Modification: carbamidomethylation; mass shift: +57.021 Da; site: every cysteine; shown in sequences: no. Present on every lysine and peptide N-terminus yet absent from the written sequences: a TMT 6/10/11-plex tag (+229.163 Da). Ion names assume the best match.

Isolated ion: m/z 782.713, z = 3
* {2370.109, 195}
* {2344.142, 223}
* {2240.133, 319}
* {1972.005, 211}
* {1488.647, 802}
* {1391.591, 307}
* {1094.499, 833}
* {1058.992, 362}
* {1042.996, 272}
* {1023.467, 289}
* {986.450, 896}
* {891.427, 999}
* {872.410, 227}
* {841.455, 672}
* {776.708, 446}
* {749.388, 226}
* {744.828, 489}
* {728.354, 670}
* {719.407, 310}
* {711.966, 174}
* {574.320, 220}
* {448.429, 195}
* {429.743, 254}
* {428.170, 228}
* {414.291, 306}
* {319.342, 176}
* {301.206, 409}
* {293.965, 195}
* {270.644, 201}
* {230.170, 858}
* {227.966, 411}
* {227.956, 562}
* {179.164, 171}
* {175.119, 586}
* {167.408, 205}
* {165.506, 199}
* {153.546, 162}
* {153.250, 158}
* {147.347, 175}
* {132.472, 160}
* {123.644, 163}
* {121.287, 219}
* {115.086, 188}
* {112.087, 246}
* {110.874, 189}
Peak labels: y11 at 891.427 | b18++ at 986.450 | intact tag at 230.170 | y16 at 1488.647 | b5-NH3 at 841.455 | b10++ at 728.354 | y1 at 175.119 | y16++ at 744.828 | prec-H2O+++ at 776.708 | b1 at 301.206 | y15 at 1391.591 | b2 at 414.291 | y20++ at 1023.467 | b19++ at 1042.996 | b5++ at 429.743 | immonium R-NH3 at 112.087 | b14++ at 872.410 | b3 at 574.320
Peptide call: ALCQRPPCQDSSGGGGGGLSR
Conf.: firm
Modifications: only the fixed ones
Theoretical neutral mass: 2345.1168 Da
Bonds covered: 10 of 20
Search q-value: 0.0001
From protein: Stumps, isoform E (stumps, Q9VFI0)
Species: Drosophila melanogaster
Neutral mass: 2345.117 Da
Residues whose order the peaks leave open: Q4-R5, P7-D10, S11-G14

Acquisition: The sample was sourced from Drosophila melanogaster. Recorded for this sample: material: embryos; time: 18-24 h after egg laying; extract: anti-HA immunoprecipitation; mixed conditions: BRWD3-HA IP and Oregon-R control IP, 3 replicates each. Proteins were cut into peptides with trypsin. Which instrument and fragmentation? Orbitrap Fusion and HCD.